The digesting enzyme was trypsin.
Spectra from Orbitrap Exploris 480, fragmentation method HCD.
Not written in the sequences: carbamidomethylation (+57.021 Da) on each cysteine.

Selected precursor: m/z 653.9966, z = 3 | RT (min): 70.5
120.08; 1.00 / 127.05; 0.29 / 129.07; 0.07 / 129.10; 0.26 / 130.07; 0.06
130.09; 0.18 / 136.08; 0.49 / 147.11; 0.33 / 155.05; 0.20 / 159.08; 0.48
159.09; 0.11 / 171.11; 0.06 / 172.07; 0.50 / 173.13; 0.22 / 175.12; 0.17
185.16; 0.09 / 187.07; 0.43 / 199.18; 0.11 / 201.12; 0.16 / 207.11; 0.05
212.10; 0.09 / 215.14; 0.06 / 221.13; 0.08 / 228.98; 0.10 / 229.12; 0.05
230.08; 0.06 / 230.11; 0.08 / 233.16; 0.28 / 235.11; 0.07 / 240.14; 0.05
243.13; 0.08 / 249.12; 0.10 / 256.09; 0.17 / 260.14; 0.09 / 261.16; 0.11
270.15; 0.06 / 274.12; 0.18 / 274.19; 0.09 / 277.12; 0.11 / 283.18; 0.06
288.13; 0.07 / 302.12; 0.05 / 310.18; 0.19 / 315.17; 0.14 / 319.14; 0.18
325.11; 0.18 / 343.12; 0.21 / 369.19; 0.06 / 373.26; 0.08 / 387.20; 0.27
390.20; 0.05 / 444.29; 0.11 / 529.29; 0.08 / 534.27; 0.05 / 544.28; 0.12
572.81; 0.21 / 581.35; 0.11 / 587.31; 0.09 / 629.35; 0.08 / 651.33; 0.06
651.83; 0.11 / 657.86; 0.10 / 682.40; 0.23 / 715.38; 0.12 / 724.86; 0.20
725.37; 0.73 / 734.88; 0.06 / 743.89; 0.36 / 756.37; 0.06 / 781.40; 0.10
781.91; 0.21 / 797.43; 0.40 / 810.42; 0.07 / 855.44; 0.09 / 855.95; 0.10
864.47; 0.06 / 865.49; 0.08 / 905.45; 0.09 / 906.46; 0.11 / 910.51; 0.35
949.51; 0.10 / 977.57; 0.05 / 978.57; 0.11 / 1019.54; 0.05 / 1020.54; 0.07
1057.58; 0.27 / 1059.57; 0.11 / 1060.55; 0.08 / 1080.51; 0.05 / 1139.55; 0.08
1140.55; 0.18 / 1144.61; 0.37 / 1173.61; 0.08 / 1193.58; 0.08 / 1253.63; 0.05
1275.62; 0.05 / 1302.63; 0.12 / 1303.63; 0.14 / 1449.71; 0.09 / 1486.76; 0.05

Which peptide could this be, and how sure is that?
DASSLGDGLSFLDTHAVVR
Certainty: very high

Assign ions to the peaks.
175.12  y1
274.19  y2
373.26  y3
444.29  y4
581.35  y5
682.40  y6
797.43  y7
910.51  y8
1057.58  y9
529.29  y9 2+
1144.61  y10
572.81  y10 2+
629.35  y11 2+
657.86  y12 2+
715.38  y13 2+
1486.76  y14
743.89  y14 2+
187.07  b2
734.88  y14-H2O 2+
256.09  b3-H2O
343.12  b4-H2O
159.08  a2
230.08  int(GDG)
120.08  immonium F